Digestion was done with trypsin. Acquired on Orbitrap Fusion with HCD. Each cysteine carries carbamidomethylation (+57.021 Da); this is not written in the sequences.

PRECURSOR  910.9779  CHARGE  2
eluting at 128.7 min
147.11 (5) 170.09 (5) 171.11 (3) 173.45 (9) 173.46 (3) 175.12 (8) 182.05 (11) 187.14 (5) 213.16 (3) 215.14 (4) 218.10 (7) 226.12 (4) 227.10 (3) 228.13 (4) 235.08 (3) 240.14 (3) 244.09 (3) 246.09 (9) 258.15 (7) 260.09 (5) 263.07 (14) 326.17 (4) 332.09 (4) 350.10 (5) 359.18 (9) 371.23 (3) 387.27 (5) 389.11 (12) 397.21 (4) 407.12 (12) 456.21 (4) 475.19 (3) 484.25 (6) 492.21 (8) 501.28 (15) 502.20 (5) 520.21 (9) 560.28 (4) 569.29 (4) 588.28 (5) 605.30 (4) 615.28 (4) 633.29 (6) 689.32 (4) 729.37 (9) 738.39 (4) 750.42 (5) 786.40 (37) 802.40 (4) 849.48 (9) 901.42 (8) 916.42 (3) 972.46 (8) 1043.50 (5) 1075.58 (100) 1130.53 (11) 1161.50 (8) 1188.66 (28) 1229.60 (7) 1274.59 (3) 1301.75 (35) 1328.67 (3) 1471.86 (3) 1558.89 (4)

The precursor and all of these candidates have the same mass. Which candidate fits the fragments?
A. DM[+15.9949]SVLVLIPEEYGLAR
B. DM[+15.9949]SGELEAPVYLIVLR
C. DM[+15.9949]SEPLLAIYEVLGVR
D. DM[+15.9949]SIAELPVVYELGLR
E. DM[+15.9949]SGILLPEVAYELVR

Result: E, DM[+15.9949]SGILLPEVAYELVR.

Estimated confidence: confident
Assignments: 1075.58 = y(9) | 1301.75 = y(11) | 1188.66 = y(10) | 263.07 = b(2) | 407.12 = b(4) | 389.11 = b(4)-H2O | 520.21 = b(5) | 849.48 = y(7) | 175.12 = y(1) | 492.21 = a(5) | 258.15 = internal SGI | 633.29 = b(6) | 502.20 = b(5)-H2O | 387.27 = y(3) | 350.10 = b(3) | 750.42 = y(6) | 1558.89 = y(14) | 326.17 = internal PEV | 456.21 = b(5)-CH4SO | 605.30 = a(6) | 615.28 = b(6)-H2O | 569.29 = b(6)-CH4SO | 332.09 = b(3)-H2O | 397.21 = internal PEVA | 560.28 = internal PEVAY | 689.32 = internal PEVAYE | 213.16 = internal LV | 1471.86 = y(13) | 240.14 = internal SGI-H2O | 227.10 = internal PE | 171.11 = internal GI | 235.08 = a(2) | 371.23 = internal SGIL